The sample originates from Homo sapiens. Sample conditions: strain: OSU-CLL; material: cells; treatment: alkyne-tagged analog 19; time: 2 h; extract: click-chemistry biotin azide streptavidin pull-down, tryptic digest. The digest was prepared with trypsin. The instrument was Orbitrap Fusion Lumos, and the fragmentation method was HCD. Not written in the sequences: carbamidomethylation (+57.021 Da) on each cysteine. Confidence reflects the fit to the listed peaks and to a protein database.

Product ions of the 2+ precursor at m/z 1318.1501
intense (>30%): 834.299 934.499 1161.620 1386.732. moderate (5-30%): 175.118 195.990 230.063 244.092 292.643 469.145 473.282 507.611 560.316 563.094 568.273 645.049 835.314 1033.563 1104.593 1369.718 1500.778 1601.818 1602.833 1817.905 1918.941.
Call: SSSLSAANTSQTNPQGAVSSTVSGLQR
ID confidence: 90%
Molecular formula: C105H179N35O44
Calculated mass: 2634.2845 Da
Matched intensity: 75%
Cleavages seen: 10 of 26
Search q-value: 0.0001
Source protein: Rho guanine nucleotide exchange factor 6 (ARHGEF6, Q15052)
Residues: 122-148
Taxon: Homo sapiens
Measured neutral mass: 2634.286 Da
Stretches of unproven order: S1-Q11, P14-Q15, S19-V22, G24-Q26
Matched peaks: 1386.732: y14; 934.499: y9; 1161.620: y12; 1500.778: y15; 560.316: y5; 1033.563: y10; 1602.833: y16 M+1; 1601.818: y16; 473.282: y4; 175.118: y1; 1369.718: y14-NH3; 1104.593: y11; 244.092: b3-H2O